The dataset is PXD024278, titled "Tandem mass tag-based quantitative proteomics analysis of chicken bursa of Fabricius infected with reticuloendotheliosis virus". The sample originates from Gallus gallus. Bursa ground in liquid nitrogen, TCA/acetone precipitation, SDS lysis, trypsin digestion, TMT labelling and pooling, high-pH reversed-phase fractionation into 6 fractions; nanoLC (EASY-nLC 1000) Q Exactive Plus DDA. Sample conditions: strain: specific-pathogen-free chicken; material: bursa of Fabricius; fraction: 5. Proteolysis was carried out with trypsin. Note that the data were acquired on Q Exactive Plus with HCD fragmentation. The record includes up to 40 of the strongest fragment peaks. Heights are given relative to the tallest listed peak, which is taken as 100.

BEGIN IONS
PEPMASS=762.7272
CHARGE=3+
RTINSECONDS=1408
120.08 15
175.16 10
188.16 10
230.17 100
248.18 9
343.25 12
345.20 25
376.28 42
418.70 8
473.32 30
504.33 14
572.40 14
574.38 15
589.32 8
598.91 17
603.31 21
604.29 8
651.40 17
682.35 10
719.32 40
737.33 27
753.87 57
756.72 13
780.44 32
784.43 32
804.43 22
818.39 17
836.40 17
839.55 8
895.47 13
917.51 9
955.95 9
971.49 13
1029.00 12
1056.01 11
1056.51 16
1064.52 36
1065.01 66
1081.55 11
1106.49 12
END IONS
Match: [+229.1629]-DQMDK[+229.1629]EWDEFQK[+229.1629]
Estimated confidence: 0.99
Modified residues: a TMT 6/10/11-plex tag on the N-terminus, a TMT 6/10/11-plex tag on K5 and a TMT 6/10/11-plex tag on K12; Calculated monoisotopic mass: 2285.1607 Da; Matched intensity: 60%; Bond coverage: 9 of 11; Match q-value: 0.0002; Neutral mass: 2285.160 Da
Peak annotations:
F immonium: 120.08
intact tag: 230.17
b1: 345.20
y1: 376.28
y2: 504.33
b6 2+: 603.31
b3: 604.29
y3: 651.40
b4: 719.32
b8 2+: 753.87
precursor-H2O 3+: 756.72
y4: 780.44
y8 2+: 784.43
b9 2+: 818.39
y5: 895.47
b11 2+: 955.95
y11 2+: 971.49
y6-NH3: 1064.52
y6: 1081.55